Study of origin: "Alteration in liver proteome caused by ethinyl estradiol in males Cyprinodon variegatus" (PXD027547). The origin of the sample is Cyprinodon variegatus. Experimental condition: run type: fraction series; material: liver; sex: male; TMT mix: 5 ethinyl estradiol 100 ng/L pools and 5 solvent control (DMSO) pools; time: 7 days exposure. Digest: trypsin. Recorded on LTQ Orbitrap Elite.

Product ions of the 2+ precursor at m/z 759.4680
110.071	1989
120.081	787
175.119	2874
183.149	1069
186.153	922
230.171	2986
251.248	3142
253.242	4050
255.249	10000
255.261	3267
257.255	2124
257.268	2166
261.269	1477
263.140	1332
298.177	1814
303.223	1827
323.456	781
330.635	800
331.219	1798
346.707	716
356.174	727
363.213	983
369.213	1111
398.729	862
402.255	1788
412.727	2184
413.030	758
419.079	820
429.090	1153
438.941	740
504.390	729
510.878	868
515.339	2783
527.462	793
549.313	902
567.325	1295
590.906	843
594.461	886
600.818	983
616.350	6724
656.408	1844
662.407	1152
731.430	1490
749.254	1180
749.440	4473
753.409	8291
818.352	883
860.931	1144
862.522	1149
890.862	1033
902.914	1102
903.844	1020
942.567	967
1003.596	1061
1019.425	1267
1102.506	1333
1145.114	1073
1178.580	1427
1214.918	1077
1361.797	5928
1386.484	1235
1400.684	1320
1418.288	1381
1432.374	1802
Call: [TMT6plex]-TALFSIPLSALR, confident
Mods: a TMT 6/10/11-plex tag on the N-terminus
Monoisotopic mass: 1516.9180 Da
Precursor mass error: +2.3 ppm
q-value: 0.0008
Protein's organism: Cyprinodon variegatus
Neutral mass: 1516.921 Da
Fragment annotation:
  175.119 y1
  656.408 y6
  1003.596 y9
  331.219 b1
  402.255 b2
  515.339 b3
  662.407 b4
  749.440 b5
  862.522 b6
  731.430 b5-H2O
  303.223 a1
  120.081 imm. F
  230.171 tag ion